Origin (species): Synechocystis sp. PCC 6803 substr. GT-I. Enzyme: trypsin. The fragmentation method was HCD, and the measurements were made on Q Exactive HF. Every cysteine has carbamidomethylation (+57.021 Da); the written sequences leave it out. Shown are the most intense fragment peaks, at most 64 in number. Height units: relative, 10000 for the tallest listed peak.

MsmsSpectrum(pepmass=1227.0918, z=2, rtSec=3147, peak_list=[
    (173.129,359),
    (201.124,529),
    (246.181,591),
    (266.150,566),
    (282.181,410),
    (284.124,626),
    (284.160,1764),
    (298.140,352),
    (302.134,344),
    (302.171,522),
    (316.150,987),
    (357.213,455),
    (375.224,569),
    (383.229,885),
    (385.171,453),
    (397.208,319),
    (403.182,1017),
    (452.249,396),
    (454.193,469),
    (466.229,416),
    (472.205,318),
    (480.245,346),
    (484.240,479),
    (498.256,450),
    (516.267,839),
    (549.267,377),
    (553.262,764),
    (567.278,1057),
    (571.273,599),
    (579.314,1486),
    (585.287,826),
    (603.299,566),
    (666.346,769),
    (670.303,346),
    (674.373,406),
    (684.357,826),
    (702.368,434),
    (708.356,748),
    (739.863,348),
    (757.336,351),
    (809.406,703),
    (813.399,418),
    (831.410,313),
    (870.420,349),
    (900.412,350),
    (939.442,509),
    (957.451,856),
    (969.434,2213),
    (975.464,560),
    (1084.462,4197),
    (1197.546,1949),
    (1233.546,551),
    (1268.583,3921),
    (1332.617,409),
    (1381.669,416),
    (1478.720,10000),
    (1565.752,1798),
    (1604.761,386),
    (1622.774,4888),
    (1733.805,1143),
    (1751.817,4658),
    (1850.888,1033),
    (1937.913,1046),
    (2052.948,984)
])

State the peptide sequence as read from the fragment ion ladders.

A precursor at m/z 1227.0918 with charge 2+ means a neutral mass of 2452.169 Da.

y ladder from the C-terminus, baseline water + proton = 19.018:
y2 246.181: +227.163 = perhaps K + V (order unknown)
y3 375.224: +129.043 = E
y5 579.314: +204.090 = perhaps F + G (order unknown)
y6 708.356: +129.042 = E
y7 809.406: +101.050 = T
y8 969.434: +160.028 = C(+57.02)
y9 1084.462: +115.028 = D
y10 1197.546: +113.084 = L/I
y11 1268.583: +71.037 = A
y12 1381.669: +113.086 = L/I
y13 1478.720: +97.051 = P
y14 1565.752: +87.032 = S
y15 1622.774: +57.022 = G
y16 1751.817: +129.043 = E
y17 1850.888: +99.071 = V
y18 1937.913: +87.025 = S
y19 2052.948: +115.035 = D
From the final y ion to the whole peptide (MH+): 400.23 = a gap, not read here

b series | from N-terminus | start H+ (1.007):
b2 201.124: +200.117 = perhaps L/I + S, or T + V (order unknown)
b3 302.171: +101.047 = T
b5 516.267: +214.096 = perhaps D + V (order unknown)
b6 603.299: +87.032 = S
b7 702.368: +99.069 = V
b8 831.410: +129.042 = E
b10 975.464: +144.054 = perhaps G + S (order unknown)

b 302.171 plus y 2052.948 differs from the neutral mass plus two protons by 99.06 = V

Reading, N- to C-terminus: [200.117 Da]TVDSVEGSPLALDCTE[204.090 Da]E[227.163 Da] (unresolved stretches are given as masses). Leu and Ile weigh the same, so both are written L.

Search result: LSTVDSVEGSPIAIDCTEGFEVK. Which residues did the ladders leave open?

200.117 = LS (calculated 200.116)
204.090 = GF (calculated 204.090)
227.163 = VK (calculated 227.163)
Calculated mass 2452.168 Da; observed 2452.169 Da.

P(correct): 99%
Labelled peaks: a2 173.129 | b2 201.124 | y2 246.181 | internal PIA 282.181 | internal VDS-H2O 284.124 | b3-H2O 284.160 | internal TVD-H2O 298.140 | internal VDS 302.134 | b3 302.171 | internal TVD 316.150 | y3-H2O 357.213 | y3 375.224 | b4-H2O 383.229 | internal STVD 403.182 | b5-H2O 498.256 | b5 516.267 | y5 579.314 | b6-H2O 585.287 | b6 603.299 | a7 674.373 | b7-H2O 684.357 | b7 702.368 | y6 708.356 | y13++ 739.863 | y7 809.406 | b8-H2O 813.399 | b8 831.410 | b9-H2O 870.420 | b10-H2O 957.451 | y8 969.434 | b10 975.464 | y9 1084.462 | y10 1197.546 | y11 1268.583 | y12 1381.669 | y13 1478.720 | y14 1565.752 | y15-H2O 1604.761 | y15 1622.774 | y16-H2O 1733.805 | y16 1751.817 | y17 1850.888 | y18 1937.913 | y19 2052.948